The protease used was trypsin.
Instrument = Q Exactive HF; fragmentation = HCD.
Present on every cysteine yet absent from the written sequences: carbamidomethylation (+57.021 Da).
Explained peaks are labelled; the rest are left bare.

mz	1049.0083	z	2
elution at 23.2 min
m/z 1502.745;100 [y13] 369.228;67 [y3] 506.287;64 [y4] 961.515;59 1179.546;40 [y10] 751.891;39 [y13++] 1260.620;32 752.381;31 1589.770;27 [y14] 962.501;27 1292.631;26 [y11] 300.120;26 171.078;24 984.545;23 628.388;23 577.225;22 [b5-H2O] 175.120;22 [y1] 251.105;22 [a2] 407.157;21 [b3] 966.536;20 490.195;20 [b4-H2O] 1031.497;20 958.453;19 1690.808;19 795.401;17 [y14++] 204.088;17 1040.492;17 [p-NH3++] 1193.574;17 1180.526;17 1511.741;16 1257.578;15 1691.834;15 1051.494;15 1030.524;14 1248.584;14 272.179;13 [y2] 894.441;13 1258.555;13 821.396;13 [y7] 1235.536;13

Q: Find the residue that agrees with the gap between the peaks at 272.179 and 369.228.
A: They sit 97.049 apart, and that matches proline (P) (residue mass 97.053).

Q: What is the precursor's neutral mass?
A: In daltons, 2096.002, from (m/z − 1.00728) × 2.

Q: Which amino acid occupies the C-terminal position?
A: R, arginine.

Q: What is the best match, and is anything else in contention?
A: {"DYQTSPLLETQAEDHPPR": "99%"}

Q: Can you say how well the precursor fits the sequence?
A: m/z (calc) = 1048.9978; error = +10.0 ppm.

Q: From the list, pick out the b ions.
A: b3.

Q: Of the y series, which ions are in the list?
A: y1, y2, y3, y4, y7, y10, y11, y13 and y14.